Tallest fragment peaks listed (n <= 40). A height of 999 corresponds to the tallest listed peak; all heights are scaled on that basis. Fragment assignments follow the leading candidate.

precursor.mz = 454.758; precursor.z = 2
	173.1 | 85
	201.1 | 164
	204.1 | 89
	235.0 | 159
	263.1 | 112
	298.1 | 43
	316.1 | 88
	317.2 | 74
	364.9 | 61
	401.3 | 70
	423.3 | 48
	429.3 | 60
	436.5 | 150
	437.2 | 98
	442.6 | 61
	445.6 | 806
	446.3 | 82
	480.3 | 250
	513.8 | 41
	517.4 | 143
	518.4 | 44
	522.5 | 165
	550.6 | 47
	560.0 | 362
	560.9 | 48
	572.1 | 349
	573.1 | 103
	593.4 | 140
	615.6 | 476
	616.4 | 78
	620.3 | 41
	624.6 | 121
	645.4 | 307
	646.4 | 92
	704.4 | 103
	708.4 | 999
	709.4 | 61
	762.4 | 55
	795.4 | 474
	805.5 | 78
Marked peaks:
  173.1 a2
  201.1 b2
  298.1 b3-H2O
  316.1 b3
  401.3 a4
  423.3 y3
  429.3 b4
  445.6 prec-H2O++
  480.3 y4
  593.4 y5
  708.4 y6
  709.4 y6 iso1
  762.4 b7
  795.4 y7
Top hit: LSDLGYLK
Est. probability: 0.99
Mods: none | Residues the ladder does not order: Y6-L7

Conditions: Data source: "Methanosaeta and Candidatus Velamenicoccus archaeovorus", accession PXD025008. Recorded for this sample: run type: fraction series; organism: Methanosaeta and Candidatus Velamenicoccus archaeovorus (enrichment culture); material: cells; medium: methanogenic medium with limonene as carbon source; extract: 10 000 S pellet (10kS cells); fraction: gel slice 01. Protease used: trypsin. Tandem mass spectra were obtained on LTQ Orbitrap Velos by means of CID fragmentation. The fragment scans are low resolution (about ±0.5 m/z).